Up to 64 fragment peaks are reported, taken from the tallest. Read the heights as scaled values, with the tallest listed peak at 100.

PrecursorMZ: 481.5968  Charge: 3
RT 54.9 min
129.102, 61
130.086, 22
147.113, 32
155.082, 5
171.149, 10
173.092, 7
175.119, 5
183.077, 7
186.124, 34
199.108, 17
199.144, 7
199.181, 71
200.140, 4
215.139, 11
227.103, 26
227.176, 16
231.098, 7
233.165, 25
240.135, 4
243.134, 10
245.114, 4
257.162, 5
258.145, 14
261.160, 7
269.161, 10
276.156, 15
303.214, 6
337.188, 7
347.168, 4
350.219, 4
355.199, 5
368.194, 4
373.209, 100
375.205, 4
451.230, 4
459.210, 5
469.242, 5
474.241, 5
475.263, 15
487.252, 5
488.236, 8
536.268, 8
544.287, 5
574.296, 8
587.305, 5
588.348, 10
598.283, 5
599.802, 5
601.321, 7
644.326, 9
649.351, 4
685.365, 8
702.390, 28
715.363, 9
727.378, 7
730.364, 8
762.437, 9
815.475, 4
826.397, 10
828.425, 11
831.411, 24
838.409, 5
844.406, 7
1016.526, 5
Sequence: LLEAGKTELDPEK
Chance of being right: 99%
Molecular formula: C63H107N15O23
Mass error: +1.5 ppm
Intensity explained: 63%
Bond coverage: 10 of 12
Protein match: ABC transporter, substrate-binding protein, family 5 (oppA3, D5RBV3)
Residues: 445-457
Taxon: Fusobacterium nucleatum
Neutral mass: 1441.769 Da
Order not fixed by the main ion series: G5-K6
Peak annotations: 129.102 = y1-H2O; 130.086 = y1-NH3; 147.113 = y1; 186.124 = internal GK; 199.108 = internal PE-CO; 199.181 = a2; 215.139 = internal LE-CO; 227.103 = internal PE; 227.176 = b2; 231.098 = internal TE; 243.134 = internal LE; 257.162 = internal AGK; 258.145 = y2-H2O; 276.156 = y2; 355.199 = y3-H2O; 373.209 = y3; 459.210 = internal TELD; 488.236 = y4; 544.287 = y10++; 599.802 = y11-H2O++; 601.321 = y5; 730.364 = y6; 831.411 = y7; 1016.526 = y9

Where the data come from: The biological material was derived from Fusobacterium nucleatum subsp. nucleatum ATCC 23726. Recorded for this sample: strain: ATCC 23726; material: cells; genome: NZ_CP028109.1. Protease used: trypsin. Note that the data were acquired on Orbitrap Fusion with HCD fragmentation.